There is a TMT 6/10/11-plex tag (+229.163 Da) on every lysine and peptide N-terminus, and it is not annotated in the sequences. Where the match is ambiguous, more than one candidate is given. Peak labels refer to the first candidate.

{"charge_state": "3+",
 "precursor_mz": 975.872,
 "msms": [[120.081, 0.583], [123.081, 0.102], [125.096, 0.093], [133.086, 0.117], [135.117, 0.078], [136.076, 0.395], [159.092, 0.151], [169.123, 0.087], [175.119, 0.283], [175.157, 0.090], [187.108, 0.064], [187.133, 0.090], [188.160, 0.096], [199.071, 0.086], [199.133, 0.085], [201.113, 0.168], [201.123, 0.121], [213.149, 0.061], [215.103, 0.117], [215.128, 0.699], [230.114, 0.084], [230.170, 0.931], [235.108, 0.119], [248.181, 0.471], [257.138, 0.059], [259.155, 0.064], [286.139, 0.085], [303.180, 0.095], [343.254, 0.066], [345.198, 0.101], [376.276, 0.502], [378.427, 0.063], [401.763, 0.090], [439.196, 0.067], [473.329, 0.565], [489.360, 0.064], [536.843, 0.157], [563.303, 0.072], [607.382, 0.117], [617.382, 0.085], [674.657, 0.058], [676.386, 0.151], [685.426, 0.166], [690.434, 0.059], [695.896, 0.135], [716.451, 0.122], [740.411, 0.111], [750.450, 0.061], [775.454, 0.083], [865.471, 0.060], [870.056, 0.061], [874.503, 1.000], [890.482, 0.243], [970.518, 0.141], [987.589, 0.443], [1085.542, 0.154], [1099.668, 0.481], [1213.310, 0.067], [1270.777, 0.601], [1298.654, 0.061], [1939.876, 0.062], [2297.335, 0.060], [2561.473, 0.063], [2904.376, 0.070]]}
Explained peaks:
175.119,y1 +R
740.411,y6
970.518,y8 +MV
1085.542,y9 +D
1298.654,y11 +NV
345.198,b1 +D
874.503,b4 +KGD
987.589,b5 +L
607.382,b7^2+ +LL
1270.777,b8 +G
685.426,b9^2+ +V
286.139,internal GDL
120.081,immonium F
230.170,cleaved tag
Candidates:
1. DKGDLLLGVEQNVDMVFASFIR selected as M+1 | confident
Chemical formula: C126[13C]8H216N30[15N]2O38S | Calculated mass: 2923.5883 Da | Matched intensity: 40% | Bonds covered: 11 of 21 | Protein: Pyruvate kinase (A0A289YCF0) | Residues: 216-237 | Residues the ladder does not order: K2-D4, E10-Q11, N12-V13, M15-V16, F17-I21

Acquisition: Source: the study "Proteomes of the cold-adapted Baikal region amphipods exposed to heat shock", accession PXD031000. Sample details: organism: Eulimnogammarus verrucosus; material: whole body; mixed conditions: heat shock (24.6 °C, 24 h), control 6 °C before and after exposition, pooled reference. The digesting enzyme was trypsin. Instrument = Q Exactive. Where isotope peaks gave a fragment's charge, it was converted to its singly charged m/z.